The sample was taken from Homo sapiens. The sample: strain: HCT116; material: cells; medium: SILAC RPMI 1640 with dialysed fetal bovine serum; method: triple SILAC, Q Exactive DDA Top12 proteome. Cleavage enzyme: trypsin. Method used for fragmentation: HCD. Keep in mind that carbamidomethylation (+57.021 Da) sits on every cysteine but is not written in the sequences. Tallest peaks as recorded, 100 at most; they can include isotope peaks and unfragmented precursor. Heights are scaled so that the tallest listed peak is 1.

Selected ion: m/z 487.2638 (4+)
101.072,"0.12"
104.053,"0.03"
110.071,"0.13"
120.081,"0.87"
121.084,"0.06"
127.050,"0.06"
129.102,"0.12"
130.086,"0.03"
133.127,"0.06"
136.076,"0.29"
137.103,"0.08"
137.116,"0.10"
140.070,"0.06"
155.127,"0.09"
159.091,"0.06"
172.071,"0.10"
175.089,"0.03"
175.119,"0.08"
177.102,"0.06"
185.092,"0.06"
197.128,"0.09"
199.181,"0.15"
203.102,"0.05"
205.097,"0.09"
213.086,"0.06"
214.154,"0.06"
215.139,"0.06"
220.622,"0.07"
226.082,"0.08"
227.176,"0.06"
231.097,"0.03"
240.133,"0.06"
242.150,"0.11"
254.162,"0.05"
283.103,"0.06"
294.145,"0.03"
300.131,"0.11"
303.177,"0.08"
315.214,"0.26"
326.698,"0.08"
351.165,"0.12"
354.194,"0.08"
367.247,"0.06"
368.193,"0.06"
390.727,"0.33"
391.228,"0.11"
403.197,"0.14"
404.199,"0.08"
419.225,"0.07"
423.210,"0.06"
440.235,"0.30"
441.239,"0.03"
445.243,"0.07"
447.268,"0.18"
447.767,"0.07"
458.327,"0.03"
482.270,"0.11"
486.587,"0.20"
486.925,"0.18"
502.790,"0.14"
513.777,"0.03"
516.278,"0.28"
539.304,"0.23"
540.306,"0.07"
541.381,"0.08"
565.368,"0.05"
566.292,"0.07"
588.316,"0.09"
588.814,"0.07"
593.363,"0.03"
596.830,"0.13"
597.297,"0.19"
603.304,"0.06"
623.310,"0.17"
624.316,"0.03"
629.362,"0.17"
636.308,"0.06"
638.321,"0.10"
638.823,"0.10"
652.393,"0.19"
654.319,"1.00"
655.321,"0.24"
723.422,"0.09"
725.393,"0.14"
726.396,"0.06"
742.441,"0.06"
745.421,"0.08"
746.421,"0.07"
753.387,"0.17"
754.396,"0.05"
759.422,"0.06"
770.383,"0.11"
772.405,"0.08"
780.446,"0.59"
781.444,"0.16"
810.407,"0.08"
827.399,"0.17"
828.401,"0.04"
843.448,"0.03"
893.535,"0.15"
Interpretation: RPLDDGVGNQLGALVHQR with an M+1 precursor (probable, 90%)
Backbone bonds with an ion: 15 of 17 | Protein: Far upstream element-binding protein 3 (FUBP3, Q96I24) | Residues: 58-75 | Protein's organism: Homo sapiens | Precursor neutral mass: 1945.026 Da (M+1 peak)
Fragment matches: {"175.119": "y1", "303.177": "y2", "440.235": "y3", "220.622": "y3^2", "539.304": "y4", "652.393": "y5", "326.698": "y5^2", "723.422": "y6", "780.446": "y7", "390.727": "y7^2", "893.535": "y8", "447.268": "y8^2", "596.830": "y11^2", "254.162": "b2", "367.247": "b3", "482.270": "b4", "597.297": "b5", "654.319": "b6", "753.387": "b7", "810.407": "b8", "423.210": "y3-17", "502.790": "y9-17^2", "588.316": "y11-17^2", "636.308": "b6-18", "368.193": "b7-18^2", "603.304": "b12-17^2", "638.321": "b13-18^2", "725.393": "a7", "172.071": "GN internal", "214.154": "QL-28 internal", "242.150": "QL internal", "300.131": "GNQ internal", "101.072": "imm. Q", "110.071": "imm. H", "391.228": "y7^2 M+1", "441.239": "y3 M+1", "447.767": "y8^2 M+1", "540.306": "y4 M+1", "588.814": "y11-17^2 M+1", "638.823": "b13-18^2 M+1", "655.321": "b6 M+1", "726.396": "a7 M+1", "754.396": "b7 M+1", "781.444": "y7 M+1"}